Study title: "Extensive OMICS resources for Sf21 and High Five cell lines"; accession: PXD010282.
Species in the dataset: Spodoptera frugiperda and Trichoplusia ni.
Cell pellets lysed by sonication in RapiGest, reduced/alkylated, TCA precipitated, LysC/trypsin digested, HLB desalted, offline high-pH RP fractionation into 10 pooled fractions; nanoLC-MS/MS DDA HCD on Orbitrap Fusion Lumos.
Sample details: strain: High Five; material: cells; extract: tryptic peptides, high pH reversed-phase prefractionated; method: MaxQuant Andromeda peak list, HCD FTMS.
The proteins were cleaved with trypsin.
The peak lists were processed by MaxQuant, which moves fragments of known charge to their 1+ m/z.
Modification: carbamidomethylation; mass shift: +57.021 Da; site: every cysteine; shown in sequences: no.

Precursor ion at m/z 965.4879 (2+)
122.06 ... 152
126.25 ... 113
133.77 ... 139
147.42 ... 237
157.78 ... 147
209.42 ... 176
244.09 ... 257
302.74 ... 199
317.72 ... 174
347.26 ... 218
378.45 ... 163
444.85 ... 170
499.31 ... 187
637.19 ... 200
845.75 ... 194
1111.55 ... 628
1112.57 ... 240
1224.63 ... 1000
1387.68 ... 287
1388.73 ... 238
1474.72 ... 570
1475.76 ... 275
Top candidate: IVNESYLSQYAYLNPR (confidence 90%)
Modified residues: none
Chemical formula: C88H132N22O27
Cleavages seen: 3 of 15
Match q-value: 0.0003
Precursor neutral mass: 1928.961 Da
Order not shown by the fragments: I1-E4, S5-Y6, S8-R16
Interpreted peaks: 244.09 int NE, 1111.55 y9+, 1224.63 y10+, 1474.72 y12+